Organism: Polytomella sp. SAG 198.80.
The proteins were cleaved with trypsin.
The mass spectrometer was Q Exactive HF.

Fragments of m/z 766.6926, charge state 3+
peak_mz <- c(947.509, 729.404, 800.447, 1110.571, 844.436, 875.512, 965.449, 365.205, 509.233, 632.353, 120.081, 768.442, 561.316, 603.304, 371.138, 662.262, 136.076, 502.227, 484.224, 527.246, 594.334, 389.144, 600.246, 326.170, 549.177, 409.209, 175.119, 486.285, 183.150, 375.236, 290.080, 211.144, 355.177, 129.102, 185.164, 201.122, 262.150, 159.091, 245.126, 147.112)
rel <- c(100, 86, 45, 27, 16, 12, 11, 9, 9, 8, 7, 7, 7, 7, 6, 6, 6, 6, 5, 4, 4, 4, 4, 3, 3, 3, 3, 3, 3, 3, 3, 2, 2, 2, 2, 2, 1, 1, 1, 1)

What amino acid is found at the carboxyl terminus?
It is arginine (R).

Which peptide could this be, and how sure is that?
EC(+57.02)VLC(+57.02)PLDNSYFAPAWLSR
Reliability: high, 99%

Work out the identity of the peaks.
947.509,y8
729.404,y6
800.447,y7
1110.571,y9
365.205,y6++
632.353,y5
120.081,imm F
561.316,y4
371.138,b3-H2O
662.262,b5
136.076,imm Y
502.227,b4
484.224,b4-H2O
527.246,PLDNS internal
389.144,b3
326.170,PLD internal
175.119,y1
183.150,PL-CO internal
375.236,y3
290.080,b2
211.144,PL internal
355.177,PAW internal
201.122,LS internal
262.150,y2
159.091,imm W
245.126,y2-NH3

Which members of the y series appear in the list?
y1, y2, y3, y4, y5, y6, y7, y8 and y9.